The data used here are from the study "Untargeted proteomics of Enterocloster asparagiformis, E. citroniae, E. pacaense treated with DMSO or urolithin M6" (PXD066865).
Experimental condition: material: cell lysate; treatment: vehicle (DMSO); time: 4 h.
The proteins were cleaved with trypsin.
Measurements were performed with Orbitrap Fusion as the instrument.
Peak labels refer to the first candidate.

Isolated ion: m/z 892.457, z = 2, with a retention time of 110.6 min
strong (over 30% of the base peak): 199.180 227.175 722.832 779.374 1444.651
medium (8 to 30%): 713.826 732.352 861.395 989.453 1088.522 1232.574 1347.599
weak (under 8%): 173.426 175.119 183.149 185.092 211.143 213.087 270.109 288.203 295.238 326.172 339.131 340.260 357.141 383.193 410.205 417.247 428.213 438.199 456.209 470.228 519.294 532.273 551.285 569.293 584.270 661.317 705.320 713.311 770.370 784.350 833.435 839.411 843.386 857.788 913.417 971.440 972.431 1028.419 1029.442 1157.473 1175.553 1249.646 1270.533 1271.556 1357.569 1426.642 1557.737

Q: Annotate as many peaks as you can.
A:
mz,ion
175.119,y1
288.203,y2
417.247,y3
532.273,y4
661.317,y5
732.352,y6
861.395,y7
989.453,y8
1088.522,y9
1175.553,y10
1232.574,y11
1347.599,y12
1444.651,y13
722.832,y13^2+
1557.737,y14
779.374,y14^2+
227.175,b2
340.260,b3
843.386,y7-H2O
971.440,y8-H2O
972.431,y8-NH3
1426.642,y13-H2O
713.826,y13-H2O^2+
770.370,y14-H2O^2+
199.180,a2
183.149,int LP-CO
185.092,int PD-CO
211.143,int LP
213.087,int PD
270.109,int PDG
326.172,int LPD
357.141,int PDGS
383.193,int LPDG
428.213,int VQEA
456.209,int PDGSV
584.270,int PDGSVQ

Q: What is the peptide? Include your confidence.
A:
1. IILPDGSVQEAEDELR, probability 0.99

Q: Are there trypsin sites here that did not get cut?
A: None were missed.